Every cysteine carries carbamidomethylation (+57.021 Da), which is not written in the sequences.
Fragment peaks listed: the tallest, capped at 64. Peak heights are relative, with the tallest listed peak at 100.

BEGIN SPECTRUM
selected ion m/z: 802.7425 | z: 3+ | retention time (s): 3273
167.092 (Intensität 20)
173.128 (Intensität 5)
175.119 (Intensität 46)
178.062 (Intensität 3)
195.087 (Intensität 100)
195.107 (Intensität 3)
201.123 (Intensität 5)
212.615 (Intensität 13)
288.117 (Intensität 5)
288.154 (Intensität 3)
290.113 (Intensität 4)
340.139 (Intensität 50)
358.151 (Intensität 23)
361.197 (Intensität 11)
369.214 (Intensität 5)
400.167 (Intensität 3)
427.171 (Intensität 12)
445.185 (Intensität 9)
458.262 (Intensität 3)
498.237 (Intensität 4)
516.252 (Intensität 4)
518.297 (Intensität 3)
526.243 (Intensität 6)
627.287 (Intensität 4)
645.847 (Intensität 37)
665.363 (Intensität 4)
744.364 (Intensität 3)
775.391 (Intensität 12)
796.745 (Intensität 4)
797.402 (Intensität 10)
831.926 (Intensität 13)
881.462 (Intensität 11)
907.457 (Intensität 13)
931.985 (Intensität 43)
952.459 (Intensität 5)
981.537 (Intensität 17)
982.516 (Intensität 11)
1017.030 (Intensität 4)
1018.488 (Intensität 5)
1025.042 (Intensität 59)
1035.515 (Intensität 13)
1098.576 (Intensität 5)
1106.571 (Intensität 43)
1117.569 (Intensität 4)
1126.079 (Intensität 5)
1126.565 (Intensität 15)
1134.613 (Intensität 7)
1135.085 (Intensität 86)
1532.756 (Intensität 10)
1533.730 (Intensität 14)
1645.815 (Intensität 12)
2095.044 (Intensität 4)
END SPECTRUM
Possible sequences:
1. HGYSVTVLGSDRVQGANFTVE[Methyl]R (fairly high)
Chemical formula: C104H164N32O34; Calculated mass: 2405.2088 Da; Precursor error: -1.3 ppm; Source protein: Ribonuclease E (rne, N0B2L6); Residues: 666-687; Observed mass: 2405.206 Da
Peak identities: 167.092 is a2+ | 173.128 is internal-VT-CO | 175.119 is y1+ | 195.087 is b2+ | 201.123 is internal-VT | 288.154 is internal-SVT | 340.139 is b3-H2O+ | 358.151 is b3+ | 427.171 is b4-H2O+ | 445.185 is b4+ | 518.297 is y4+ | 526.243 is b5-H2O+ | 627.287 is b6-H2O+ | 645.847 is y11++ | 665.363 is y5+ | 744.364 is b7+ | 775.391 is y14++ | 796.745 is precursor-H2O+++ | 831.926 is y15++ | 881.462 is y16++ | 907.457 is y8+ | 931.985 is y17++ | 981.537 is y18++ | 1018.488 is y9-NH3+ | 1025.042 is y19++ | 1035.515 is y9+ | 1106.571 is y20++ | 1117.569 is y10-NH3+ | 1126.079 is y21-H2O++ | 1126.565 is y21-NH3++ | 1134.613 is y10+ | 1135.085 is y21++ | 1532.756 is y14-NH3+ | 1645.815 is y15-NH3+

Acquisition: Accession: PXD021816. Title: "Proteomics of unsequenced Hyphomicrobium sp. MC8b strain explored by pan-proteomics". Biological source: Hyphomicrobium sp. MC8b. Recorded for this sample: strain: MC8b; material: cells; medium: mineral minimal medium; time: exponential phase; genome: PRJEB40967. Enzyme used for proteolysis: trypsin. Analysis was carried out on Q Exactive HF.